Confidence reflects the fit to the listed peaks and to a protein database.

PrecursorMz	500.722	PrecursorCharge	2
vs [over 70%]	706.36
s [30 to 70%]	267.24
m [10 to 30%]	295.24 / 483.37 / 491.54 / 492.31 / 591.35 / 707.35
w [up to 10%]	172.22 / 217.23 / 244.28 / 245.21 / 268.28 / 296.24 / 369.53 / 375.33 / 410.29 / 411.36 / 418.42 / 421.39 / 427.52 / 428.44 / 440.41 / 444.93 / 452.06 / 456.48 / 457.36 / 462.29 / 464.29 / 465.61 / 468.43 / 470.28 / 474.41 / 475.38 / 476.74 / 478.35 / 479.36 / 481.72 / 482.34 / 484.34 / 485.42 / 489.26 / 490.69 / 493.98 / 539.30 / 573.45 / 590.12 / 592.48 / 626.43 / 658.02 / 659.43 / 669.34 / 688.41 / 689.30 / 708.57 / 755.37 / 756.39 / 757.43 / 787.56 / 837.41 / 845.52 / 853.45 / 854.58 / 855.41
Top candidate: FFDESNNK (almost certain)
Elemental formula: C44H61N11O16 | Intensity explained: 57% | Bonds covered: 5 of 7 | Precursor neutral mass: 999.429 Da
Ions assigned:
m/z 375.33: y3
m/z 462.29: y4
m/z 591.35: y5
m/z 706.36: y6
m/z 853.45: y7
m/z 295.24: b2
m/z 410.29: b3
m/z 539.30: b4
m/z 626.43: b5
m/z 688.41: y6-H2O
m/z 267.24: a2
m/z 411.36: b3 M+1
m/z 592.48: y5 M+1
m/z 707.35: y6 M+1
m/z 854.58: y7 M+1

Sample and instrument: Species listed for the study: Bathymodiolus thermophilus and Bathymodiolus azoricus. Sample details: material: gill tissue. Digested with trypsin. Expect fragment mass errors of up to 0.5 m/z.